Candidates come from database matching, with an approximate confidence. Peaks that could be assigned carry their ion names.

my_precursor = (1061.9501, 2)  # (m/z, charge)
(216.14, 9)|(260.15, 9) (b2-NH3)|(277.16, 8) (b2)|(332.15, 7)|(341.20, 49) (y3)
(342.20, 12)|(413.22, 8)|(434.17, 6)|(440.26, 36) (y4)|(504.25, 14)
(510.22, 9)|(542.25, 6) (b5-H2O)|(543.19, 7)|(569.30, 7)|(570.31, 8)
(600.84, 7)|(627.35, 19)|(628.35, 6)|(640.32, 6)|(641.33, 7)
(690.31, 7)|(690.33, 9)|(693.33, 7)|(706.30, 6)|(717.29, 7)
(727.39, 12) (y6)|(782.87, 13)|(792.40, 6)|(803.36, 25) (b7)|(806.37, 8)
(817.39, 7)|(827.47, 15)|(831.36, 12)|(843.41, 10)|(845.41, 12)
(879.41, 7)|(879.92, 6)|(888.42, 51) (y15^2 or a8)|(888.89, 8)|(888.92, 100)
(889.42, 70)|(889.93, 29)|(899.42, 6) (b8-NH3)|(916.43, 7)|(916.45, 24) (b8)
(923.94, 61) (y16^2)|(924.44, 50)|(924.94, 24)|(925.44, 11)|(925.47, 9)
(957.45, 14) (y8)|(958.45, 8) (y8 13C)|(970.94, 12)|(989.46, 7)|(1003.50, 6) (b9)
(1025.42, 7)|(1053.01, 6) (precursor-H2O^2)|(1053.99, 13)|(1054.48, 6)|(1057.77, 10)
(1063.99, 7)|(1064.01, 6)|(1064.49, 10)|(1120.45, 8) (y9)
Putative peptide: FEAPDENISYDDTWVGQH - 99%
Mods: none | Calculated mass: 2121.8916 Da | Precursor error: -2.8 ppm | Explained intensity: 34% | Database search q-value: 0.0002 | Source protein: Probable metabolite transport protein YBR241C (YBR241C, P38142) | Residues: 57-74 | Order not fixed by the main ion series: F1-E2, A3-N7, T13-W14, G16-H18

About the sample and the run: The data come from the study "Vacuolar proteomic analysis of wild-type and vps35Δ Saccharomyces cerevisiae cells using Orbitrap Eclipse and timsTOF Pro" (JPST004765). This one is from Saccharomyces cerevisiae. The sample: strain: BY4741; material: isolated vacuoles; genotype: wild type; time: stationary phase. Digestion was done with trypsin. Fragment m/z values are accurate only to about 0.5.